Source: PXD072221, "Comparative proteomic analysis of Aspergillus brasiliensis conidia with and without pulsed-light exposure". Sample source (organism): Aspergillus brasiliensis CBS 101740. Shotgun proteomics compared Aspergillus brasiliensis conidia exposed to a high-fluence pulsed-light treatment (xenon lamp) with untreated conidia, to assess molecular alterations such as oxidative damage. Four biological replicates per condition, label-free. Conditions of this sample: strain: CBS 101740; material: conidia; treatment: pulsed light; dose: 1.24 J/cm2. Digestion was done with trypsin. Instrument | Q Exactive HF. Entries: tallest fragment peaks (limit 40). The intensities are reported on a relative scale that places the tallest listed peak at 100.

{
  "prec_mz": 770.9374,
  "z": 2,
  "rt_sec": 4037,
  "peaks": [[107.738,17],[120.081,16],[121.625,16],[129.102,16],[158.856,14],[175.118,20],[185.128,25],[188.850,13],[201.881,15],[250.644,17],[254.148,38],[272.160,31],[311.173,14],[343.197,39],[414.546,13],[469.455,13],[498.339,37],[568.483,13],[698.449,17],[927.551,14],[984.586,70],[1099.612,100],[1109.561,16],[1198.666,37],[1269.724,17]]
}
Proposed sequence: GTLAVN[+0.9840]GGTASLPILR 99%
Modified residues: deamidation on N6
Precursor mass error: -1.2 ppm
Matched intensity: 70%
Cleavages seen: 8 of 15
Neutral mass: 1539.860 Da
Stretches of unproven order: G1-L3, G8-A10, S11-L12, P13-L15
Peak assignments: 175.12 -> y1 | 498.34 -> y4 | 698.45 -> y6 | 927.55 -> y9 | 984.59 -> y10 | 1099.61 -> y11 | 1198.67 -> y12 | 1269.72 -> y13 | 272.16 -> b3 | 343.20 -> b4 | 254.15 -> b3-H2O | 185.13 -> int(LA)